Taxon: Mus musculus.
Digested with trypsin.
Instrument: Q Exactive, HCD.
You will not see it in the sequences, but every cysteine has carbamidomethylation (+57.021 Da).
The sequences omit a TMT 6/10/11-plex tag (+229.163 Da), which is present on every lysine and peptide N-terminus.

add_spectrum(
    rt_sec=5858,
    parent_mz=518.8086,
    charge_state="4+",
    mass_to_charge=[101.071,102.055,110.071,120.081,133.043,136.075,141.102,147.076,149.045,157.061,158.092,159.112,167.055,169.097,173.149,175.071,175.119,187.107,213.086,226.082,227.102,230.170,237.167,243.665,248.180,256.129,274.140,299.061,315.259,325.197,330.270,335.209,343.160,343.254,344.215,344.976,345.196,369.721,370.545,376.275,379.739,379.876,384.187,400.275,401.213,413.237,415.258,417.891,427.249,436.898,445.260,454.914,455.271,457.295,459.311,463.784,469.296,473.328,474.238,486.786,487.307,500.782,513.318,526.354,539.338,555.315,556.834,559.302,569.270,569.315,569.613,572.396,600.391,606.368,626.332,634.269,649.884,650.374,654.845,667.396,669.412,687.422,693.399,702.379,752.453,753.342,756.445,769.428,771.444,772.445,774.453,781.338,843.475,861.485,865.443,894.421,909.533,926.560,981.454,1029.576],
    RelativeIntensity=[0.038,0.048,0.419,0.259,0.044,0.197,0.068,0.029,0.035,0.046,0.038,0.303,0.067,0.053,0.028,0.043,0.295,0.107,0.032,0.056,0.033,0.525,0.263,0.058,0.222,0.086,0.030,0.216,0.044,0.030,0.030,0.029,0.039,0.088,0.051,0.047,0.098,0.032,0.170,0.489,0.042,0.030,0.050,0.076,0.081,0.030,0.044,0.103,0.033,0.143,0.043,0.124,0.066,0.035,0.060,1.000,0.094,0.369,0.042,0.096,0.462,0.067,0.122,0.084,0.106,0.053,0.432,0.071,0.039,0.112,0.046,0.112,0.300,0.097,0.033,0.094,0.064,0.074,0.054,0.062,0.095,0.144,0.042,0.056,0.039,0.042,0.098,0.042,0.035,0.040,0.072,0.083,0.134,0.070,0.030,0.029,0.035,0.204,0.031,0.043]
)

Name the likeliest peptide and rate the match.
IGSLSSSVSVPAKPER
Est. probability: 0.99
Runners-up: none

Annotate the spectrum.
y1 175.119; y3 401.213; y4 2+ 379.739; y5 2+ 415.258; y6 926.560; y6 2+ 463.784; y7 2+ 513.318; y8 2+ 556.834; y9 2+ 606.368; y10 2+ 649.884; y11 2+ 693.399; b1 343.254; b2 400.275; b3 487.307; b4 600.391; b5 687.422; b6 774.453; b7 861.485; y1-NH3 158.092; y3-NH3 384.187; y6-NH3 909.533; y6-NH3 2+ 455.271; b3-H2O 469.296; b5-H2O 669.412; b6-H2O 756.445; b7-H2O 843.475; b9-H2O 1029.576; a1 315.259; a3 459.311; a4 572.396; int(SSV-H2O) 256.129; int(SSV) 274.140; int(PAK) 526.354; int(PAKPE) 752.453; imm E 102.055; intact tag 230.170

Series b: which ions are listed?
b1, b2, b3, b4, b5, b6 and b7.

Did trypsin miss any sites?
No missed sites.

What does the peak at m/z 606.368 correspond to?
The annotation at m/z 606.368 is y9 2+, which stands for the last 9 residues (VSVPAKPER), charge 2+.